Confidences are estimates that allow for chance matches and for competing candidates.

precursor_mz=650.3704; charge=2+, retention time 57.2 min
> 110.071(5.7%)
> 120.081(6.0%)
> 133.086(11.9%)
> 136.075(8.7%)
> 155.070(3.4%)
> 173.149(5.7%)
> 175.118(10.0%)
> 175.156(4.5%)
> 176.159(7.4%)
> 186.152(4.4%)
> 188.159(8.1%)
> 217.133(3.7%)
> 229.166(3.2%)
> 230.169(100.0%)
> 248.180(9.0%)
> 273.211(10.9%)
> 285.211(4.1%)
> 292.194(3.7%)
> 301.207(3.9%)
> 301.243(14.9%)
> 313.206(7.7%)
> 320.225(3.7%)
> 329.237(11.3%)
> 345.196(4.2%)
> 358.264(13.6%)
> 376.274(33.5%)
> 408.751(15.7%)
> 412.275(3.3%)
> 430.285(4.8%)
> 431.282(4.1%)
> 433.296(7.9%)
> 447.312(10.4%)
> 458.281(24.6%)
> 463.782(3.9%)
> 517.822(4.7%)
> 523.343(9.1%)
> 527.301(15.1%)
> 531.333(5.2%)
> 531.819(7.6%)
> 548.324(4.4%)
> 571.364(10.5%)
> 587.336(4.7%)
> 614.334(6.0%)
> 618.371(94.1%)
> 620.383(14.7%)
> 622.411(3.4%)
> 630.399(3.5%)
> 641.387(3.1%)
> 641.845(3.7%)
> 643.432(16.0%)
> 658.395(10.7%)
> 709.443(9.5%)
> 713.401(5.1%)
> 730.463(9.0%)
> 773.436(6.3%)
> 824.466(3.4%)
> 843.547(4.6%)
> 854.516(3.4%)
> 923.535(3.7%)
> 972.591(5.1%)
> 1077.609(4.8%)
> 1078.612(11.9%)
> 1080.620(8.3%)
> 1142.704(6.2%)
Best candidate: [TMT6plex]-M[Oxidation]VDSVFK[TMT6plex]
Posterior probability: 0.90
Close rivals: none
Modifications: a TMT 6/10/11-plex tag on the N-terminus, oxidation on M1 and a TMT 6/10/11-plex tag on K7
Molecular formula: C53[13C]8H100N10[15N]2O16S
Error: -3.7 ppm
Explained intensity: 45%
Backbone bonds with an ion: 6 of 6
Protein: RAS guanyl-releasing protein 1 (Rasgrp1, Q9Z1S3)
Precursor neutral mass: 1298.726 Da
Peaks accounted for: [(230.169, "tag ion"), (618.371, "precursor-CH4SO++"), (376.274, "y_1+"), (527.301, "b_3-CH4SO+"), (358.264, "y_1-H2O+"), (709.443, "y_4+"), (523.343, "y_2+"), (614.334, "b_4-CH4SO+"), (120.081, "imm F"), (713.401, "b_5-CH4SO+"), (923.535, "y_6+"), (824.466, "y_5+"), (622.411, "y_3+"), (412.275, "b_2-CH4SO+")]

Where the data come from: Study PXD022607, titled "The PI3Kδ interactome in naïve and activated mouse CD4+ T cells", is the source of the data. The material is from Mus musculus. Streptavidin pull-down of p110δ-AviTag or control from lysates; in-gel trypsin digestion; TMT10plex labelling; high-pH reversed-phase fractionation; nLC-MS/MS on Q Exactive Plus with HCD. Recorded for this sample: material: CD4+ T cell blasts; extract: streptavidin affinity purification; mixed: p110δ-AviTag vs control pull-down, unstimulated vs TCR-stimulated. Digestion of the proteins employed trypsin. Note that the data were acquired on Q Exactive Plus with HCD fragmentation.